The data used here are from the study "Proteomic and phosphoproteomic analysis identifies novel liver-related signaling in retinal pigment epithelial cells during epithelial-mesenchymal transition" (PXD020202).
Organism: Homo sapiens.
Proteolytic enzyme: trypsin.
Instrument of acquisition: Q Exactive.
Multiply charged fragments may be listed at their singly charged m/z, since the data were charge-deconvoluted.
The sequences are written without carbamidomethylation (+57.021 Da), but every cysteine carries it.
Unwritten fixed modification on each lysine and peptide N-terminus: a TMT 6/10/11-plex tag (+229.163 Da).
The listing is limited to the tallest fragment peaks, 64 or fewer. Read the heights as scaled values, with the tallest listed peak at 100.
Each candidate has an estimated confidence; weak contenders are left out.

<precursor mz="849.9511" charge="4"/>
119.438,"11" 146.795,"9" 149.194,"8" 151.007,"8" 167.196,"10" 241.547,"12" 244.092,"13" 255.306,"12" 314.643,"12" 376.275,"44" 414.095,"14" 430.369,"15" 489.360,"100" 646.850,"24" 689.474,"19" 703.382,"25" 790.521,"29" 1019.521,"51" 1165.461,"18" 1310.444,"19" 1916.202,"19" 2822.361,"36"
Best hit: LGTSDATGSLQGDSMTETVAENIVTSILK (prob. 60%)
Precursor neutral mass: 3395.775 Da
Peak annotations:
- 489.360: y2
- 1019.521: b9
- 376.275: y1
- 790.521: y5
- 703.382: b5
- 689.474: y4
- 244.092: internal EN